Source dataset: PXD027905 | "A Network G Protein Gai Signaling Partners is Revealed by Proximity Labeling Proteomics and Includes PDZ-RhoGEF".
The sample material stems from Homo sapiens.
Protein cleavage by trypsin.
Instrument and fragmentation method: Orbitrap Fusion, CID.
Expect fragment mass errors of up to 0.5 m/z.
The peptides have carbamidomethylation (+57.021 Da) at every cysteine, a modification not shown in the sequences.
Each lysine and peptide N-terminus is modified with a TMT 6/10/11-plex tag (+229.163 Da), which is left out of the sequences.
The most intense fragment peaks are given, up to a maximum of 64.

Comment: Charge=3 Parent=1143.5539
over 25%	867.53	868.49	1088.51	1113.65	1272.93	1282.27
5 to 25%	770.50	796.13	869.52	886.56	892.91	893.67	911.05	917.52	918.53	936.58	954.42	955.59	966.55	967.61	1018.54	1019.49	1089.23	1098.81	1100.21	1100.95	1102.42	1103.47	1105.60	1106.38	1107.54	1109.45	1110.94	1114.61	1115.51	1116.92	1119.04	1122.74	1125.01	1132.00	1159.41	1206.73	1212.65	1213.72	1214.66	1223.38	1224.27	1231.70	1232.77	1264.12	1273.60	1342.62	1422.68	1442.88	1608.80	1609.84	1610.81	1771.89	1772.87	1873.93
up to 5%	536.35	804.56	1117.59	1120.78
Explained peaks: y2 = 536.35, y4 = 770.50, y5 = 867.53, y6 = 966.55, y7 = 1113.65, y8 = 1212.65, y10 = 1442.88, y14^2+ = 911.05, b5 = 804.56, b6 = 917.52, b7 = 1018.54, b8 = 1105.60, b11 = 1422.68, b13 = 1608.80, b14 = 1771.89, b14^2+ = 886.56, b8-NH3 = 1088.51, b13-H2O^2+ = 796.13, b19-H2O^2+ = 1100.21, b21-H2O^2+ = 1223.38, y5 isotope = 868.49, b6 isotope = 918.53, y6 isotope = 967.61, b7 isotope = 1019.49, y7 isotope = 1114.61, y8 isotope = 1213.72, b13 isotope = 1609.84
Best match: SQTEEITSTTDSVYTGGTEVM(ox)VPSFCK
Estimated confidence: 99%
Lower-ranked matches: nothing close
Modifications: oxidation on M21; Formula: C140[13C]8H236N32[15N]2O54S2; Error: -0.5 ppm; Bond coverage: 14 of 26; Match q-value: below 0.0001; Protein: E3 SUMO-protein ligase RanBP2 (RANBP2, P49792); Position in protein: 2766-2792; Protein's organism: Homo sapiens